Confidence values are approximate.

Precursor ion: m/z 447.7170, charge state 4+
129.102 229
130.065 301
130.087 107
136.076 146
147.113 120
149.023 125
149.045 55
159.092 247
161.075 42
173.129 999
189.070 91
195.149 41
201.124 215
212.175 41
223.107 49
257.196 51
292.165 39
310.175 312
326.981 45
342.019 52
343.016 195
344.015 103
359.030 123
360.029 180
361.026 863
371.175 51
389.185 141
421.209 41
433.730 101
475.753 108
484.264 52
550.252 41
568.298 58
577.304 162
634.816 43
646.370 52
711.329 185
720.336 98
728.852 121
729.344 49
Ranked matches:
1. SLMGMDWKGSQEYKK | 0.98
Modifications: none; Chemical formula: C78H122N20O24S2; Share of listed intensity explained: 52%; Species: Homo sapiens; Precursor neutral mass: 1786.839 Da; Residues whose order the peaks leave open: S1-L2, K8-K14
Matched peaks:
129.102 229 y1-H2O
130.065 301 unassigned
130.087 107 y1-NH3
136.076 146 imm(Y)
147.113 120 y1
149.023 125 unassigned
149.045 55 unassigned
159.092 247 imm(W)
161.075 42 internal-MG-CO
173.129 999 a2
189.070 91 internal-MG
195.149 41 unassigned
201.124 215 b2
212.175 41 unassigned
223.107 49 unassigned
257.196 51 y2-H2O
292.165 39 internal-YK
310.175 312 unassigned
326.981 45 unassigned
342.019 52 unassigned
343.016 195 unassigned
344.015 103 unassigned
359.030 123 unassigned
360.029 180 unassigned
361.026 863 unassigned
371.175 51 b4-H2O
389.185 141 b4
421.209 41 internal-EYK
433.730 101 unassigned
475.753 108 y8-NH3++
484.264 52 y8++
550.252 41 unassigned
568.298 58 y9-H2O++
577.304 162 y9++
634.816 43 y10++
646.370 52 unassigned
711.329 185 unassigned
720.336 98 y12-NH3++
728.852 121 y12++
729.344 49 unassigned

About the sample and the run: The biological material was derived from Homo sapiens. Digestion was done with trypsin. The spectra were recorded with HCD fragmentation.